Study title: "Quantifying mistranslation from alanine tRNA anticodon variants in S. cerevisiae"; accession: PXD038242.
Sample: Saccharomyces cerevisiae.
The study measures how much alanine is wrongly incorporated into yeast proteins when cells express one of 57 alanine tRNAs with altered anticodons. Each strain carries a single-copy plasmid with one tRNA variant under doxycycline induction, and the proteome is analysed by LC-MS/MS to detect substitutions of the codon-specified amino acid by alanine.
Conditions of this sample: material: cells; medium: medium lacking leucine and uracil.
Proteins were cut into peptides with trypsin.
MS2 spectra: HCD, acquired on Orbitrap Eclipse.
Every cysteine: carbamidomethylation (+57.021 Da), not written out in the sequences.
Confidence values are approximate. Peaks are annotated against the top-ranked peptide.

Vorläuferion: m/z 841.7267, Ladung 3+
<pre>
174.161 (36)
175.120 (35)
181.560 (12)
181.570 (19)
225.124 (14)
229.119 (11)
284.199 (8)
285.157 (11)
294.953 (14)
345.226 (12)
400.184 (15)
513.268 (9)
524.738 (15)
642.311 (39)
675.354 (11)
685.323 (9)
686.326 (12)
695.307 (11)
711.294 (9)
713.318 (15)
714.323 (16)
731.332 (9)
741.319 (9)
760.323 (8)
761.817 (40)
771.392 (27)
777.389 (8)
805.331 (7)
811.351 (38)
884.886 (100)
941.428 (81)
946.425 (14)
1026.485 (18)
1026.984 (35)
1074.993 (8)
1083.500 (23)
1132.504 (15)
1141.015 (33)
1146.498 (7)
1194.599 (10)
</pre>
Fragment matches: y1 (175.120); b2-H2O (225.124); int ID (229.119); int K[Acetyl]L (284.199); int NK[Acetyl] (285.157); int DNK[Acetyl] (400.184); int IDNK[Acetyl] (513.268); y8²⁺ (524.738); b5 (642.311); y5 (675.354); y11²⁺ (711.294); y12²⁺ (761.817); y13²⁺ (811.351); y14²⁺ (884.886); y15²⁺ (941.428); y16²⁺ (1026.485); y16²⁺ 13C (1026.984); y17-NH3²⁺ (1074.993); y17²⁺ (1083.500); y18-NH3²⁺ (1132.504); y18²⁺ (1141.015)
Sequence: [Acetyl]-SIDNK[Acetyl]LFVTEEDEEDRTQDR
Confidence: secure
PTMs: acetylation on the N-terminus and acetylation on K5; Elemental formula: C104H163N29O44; Theoretical neutral mass: 2522.1409 Da; Precursor error: +6.9 ppm; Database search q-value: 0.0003; Protein: DNA-directed RNA polymerase III subunit RPC5 (RPC37, P36121); Position in protein: 2-21; Species: Saccharomyces cerevisiae; Neutral mass: 2522.158 Da; Residues whose order the peaks leave open: S1-I2, E10-D12, E13-D15, R16-D19